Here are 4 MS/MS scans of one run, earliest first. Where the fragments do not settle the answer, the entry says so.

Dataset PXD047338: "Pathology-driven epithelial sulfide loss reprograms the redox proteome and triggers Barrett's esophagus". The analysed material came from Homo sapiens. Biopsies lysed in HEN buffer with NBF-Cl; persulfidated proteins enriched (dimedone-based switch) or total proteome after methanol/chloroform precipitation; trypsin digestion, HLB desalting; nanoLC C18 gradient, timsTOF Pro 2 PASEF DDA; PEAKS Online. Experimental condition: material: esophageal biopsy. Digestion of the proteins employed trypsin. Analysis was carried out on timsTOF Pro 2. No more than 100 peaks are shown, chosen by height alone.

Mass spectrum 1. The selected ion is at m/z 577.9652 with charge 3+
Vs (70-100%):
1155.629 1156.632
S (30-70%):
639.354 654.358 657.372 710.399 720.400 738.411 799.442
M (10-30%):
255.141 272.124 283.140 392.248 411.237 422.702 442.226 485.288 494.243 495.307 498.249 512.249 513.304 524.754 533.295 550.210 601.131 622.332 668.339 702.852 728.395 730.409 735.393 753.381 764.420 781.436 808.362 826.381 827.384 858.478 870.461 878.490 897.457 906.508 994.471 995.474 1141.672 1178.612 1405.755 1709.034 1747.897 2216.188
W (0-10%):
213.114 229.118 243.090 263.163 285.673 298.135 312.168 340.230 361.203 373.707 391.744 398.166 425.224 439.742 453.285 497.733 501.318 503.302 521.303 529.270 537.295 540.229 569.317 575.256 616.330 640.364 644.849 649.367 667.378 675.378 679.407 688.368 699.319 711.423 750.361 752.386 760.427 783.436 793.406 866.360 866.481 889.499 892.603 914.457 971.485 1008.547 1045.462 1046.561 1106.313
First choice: EVVKGPGAPAASS(ph)PTRK
Assignment confidence: 95%
Molecular formula: C71H123N22O26P; Calculated monoisotopic mass: 1730.8716 Da; Cleavages seen: 7 of 16; Observed mass: 1730.874 Da
Matched peaks: b2+ = 229.118, internal GPGA = 283.140, y5-H3PO4++ = 285.673, b8-NH3++ = 361.203, y9++ = 497.733, y4+ = 501.318, b5+ = 513.304, b7-H2O+ = 649.367, y6-H3PO4+ = 657.372, b7+ = 667.378, y14++ = 702.852, b8-H2O+ = 720.400, y7-H3PO4+ = 728.395, b8+ = 738.411, y15++ = 752.386, y16-NH3++ = 793.406, y8-H3PO4+ = 799.442, y7-H2O+ = 808.362, y7+ = 826.381, y7+ isotope = 827.384, b10+ = 906.508, y9+ = 994.471, y9+ isotope = 995.474, b12-H2O+ = 1046.561, y13-H3PO4+ = 1178.612

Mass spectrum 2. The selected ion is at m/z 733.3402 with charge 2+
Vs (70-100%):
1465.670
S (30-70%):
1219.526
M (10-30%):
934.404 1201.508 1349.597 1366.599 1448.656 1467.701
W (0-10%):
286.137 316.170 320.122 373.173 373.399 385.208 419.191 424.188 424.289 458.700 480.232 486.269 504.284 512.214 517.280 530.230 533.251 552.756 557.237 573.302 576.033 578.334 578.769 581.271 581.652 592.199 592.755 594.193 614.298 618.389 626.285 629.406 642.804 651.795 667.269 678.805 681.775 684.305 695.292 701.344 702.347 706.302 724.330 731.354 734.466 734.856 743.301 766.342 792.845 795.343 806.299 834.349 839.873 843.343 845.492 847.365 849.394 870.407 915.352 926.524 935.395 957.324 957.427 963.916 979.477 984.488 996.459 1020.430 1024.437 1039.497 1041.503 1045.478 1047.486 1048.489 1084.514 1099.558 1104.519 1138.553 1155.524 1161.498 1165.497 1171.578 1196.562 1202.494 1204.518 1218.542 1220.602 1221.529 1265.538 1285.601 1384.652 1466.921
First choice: VFN(deam)GLSNM(ox)GSHTGK
Assignment confidence: 98%
Molecular formula: C61H96N18O22S; Calculated monoisotopic mass: 1464.6667 Da; Cleavages seen: 8 of 13; Observed mass: 1464.666 Da
Matched peaks: internal N(deam)GL = 286.137, internal FN(deam)G = 320.122, internal N(deam)GLS = 373.173, b4+ = 419.191, y8++ = 424.188, y9-H2O++ = 458.700, y11++ = 552.756, prec-CH4SO++ = 701.344, prec-H2O++ = 724.330, y8+ = 847.365, y9-CH4SO+ = 870.407, y9+ = 934.404, b10+ = 1024.437, y10+ = 1047.486, y10+ isotope = 1048.489, b11+ = 1161.498, y12+ = 1219.526, y13+ = 1366.599, prec+ = 1465.670

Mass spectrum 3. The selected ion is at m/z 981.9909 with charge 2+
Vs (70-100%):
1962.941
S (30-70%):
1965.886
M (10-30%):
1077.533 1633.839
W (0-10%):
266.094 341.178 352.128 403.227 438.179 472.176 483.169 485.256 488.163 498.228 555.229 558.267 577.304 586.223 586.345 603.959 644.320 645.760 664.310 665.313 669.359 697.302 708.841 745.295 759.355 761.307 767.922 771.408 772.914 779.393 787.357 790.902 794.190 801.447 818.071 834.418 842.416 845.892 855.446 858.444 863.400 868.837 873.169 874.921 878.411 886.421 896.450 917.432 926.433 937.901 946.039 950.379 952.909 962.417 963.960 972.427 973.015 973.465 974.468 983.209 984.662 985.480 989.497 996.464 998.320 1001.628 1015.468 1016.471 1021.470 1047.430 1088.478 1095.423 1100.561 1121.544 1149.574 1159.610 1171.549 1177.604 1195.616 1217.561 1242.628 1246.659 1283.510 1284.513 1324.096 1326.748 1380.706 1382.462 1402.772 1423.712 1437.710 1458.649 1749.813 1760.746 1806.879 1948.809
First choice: LTDPTGW(ox)VTIDENTGSIK
Assignment confidence: 30%
Alternative assignments: none of these (70%)
Observed mass: 1961.967 Da
Matched peaks: b7+ = 787.357, y8+ = 863.400, y16++ = 874.921, b8+ = 886.421, prec-NH3++ = 973.465, y10+ = 1077.533, b10+ = 1100.561, b13+ = 1458.649, y15+ = 1633.839, prec+ = 1962.941

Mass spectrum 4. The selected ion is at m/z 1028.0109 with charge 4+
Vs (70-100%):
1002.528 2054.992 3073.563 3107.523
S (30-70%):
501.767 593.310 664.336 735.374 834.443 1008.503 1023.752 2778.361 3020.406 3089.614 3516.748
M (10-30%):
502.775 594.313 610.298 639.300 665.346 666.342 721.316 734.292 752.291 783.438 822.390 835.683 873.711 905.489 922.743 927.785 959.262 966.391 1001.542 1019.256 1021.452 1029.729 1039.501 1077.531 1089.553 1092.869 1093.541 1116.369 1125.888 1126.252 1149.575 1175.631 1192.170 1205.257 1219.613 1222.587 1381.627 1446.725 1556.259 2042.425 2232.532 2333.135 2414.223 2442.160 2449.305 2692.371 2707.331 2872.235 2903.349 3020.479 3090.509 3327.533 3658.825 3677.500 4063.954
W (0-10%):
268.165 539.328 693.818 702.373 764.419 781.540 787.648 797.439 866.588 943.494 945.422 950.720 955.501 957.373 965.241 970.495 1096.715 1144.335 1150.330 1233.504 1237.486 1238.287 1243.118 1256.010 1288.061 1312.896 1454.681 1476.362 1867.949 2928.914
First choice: LPEEW(ox)SQWLGGSSWPGYVRPLPPAAIESPAVAAPAYSR
Assignment confidence: 10%
Alternative assignments: LPEEWSQW(ox)LGGSSWPGYVRPLPPAAIESPAVAAPAYSR (10%); LPEEWSQWLGGSSWP(ox)GYVRPLPPAAIESPAVAAPAYSR (5%); none of these (75%)
The site of the modification is ambiguous.
Observed mass: 4108.014 Da
Matched peaks under the best match: internal PAV = 268.165, y10++ = 501.767, y5+ = 593.310, y5+ isotope = 594.313, y6+ = 664.336, y7+ = 735.374, y8+ = 834.443, y9+ = 905.489, y10+ = 1002.528, prec-NH3++++ = 1023.752, y11+ = 1089.553, b21+ = 2442.160, b24+ = 2707.331, b25+ = 2778.361, b27+ = 3020.479, b28-NH3+ = 3090.509, b28+ = 3107.523, b33+ = 3516.748